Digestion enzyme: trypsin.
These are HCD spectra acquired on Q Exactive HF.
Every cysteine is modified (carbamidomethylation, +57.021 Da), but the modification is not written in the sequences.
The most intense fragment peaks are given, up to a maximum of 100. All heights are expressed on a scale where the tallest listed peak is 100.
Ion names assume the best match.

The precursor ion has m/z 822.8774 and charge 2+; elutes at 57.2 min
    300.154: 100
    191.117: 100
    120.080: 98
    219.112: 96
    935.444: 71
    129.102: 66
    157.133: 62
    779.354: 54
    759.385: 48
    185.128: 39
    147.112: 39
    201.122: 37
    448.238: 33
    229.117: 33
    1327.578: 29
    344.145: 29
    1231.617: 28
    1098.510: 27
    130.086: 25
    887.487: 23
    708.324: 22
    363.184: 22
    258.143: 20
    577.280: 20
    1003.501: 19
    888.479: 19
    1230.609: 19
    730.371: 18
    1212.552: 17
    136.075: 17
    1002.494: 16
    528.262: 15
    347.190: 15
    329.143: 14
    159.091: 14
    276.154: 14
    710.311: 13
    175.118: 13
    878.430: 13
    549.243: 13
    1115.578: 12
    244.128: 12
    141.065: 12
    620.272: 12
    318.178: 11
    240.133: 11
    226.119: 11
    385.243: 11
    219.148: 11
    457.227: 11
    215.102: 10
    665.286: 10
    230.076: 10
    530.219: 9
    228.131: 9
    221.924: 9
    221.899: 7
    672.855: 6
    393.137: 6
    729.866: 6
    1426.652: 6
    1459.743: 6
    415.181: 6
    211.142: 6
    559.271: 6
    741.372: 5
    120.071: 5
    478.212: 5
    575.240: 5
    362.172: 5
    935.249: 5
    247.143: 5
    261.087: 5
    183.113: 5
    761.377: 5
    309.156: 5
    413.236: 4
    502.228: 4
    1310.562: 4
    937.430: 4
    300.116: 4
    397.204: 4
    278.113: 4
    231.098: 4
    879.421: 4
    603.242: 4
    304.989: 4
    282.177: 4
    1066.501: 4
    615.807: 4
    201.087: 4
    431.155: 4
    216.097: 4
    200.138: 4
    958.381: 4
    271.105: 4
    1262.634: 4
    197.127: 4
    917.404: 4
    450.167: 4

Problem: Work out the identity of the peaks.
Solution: y1 +K 147.112, y2 +E 276.154, y3 +A 347.190, y4 +T 448.238, y5 +E 577.280, y6 +M 708.324, y7 +A 779.354, y8 +V 878.430, y9 +G 935.444, y10 +Y 1098.510, y11 +N 1212.552, y12 +D 1327.578, y13 +V 1426.652, b2 +AF 219.112, b3 +V 318.178, b6 +DNY 710.311, b9 +GVA 937.430, y1-H2O 129.102, y1-NH3 130.086, y2-H2O 258.143, y5-H2O 559.271, y12-NH3 1310.562, b5-NH3 530.219, a2 191.117, int(AE) 201.087, int(VD) 215.102, int(FV-CO) 219.148, int(DN) 230.076, int(ET) 231.098, int(FV) 247.143, int(ME) 261.087, int(NY) 278.113, int(VDN) 329.143, int(FVD) 362.172, int(DNY) 393.137, imm. F 120.080, imm. Y 136.075

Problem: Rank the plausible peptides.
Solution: AFVDNYGVAMETAEK
Probability correct: 99%

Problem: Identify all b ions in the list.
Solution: b2, b3, b6 and b9.

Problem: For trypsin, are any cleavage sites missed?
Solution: None present.

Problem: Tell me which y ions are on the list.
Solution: y1, y2, y3, y4, y5, y6, y7, y8, y9, y10, y11, y12 and y13.

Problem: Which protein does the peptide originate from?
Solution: Breakpoint cluster region protein (Bcr, Q6PAJ1), residues 592 to 606.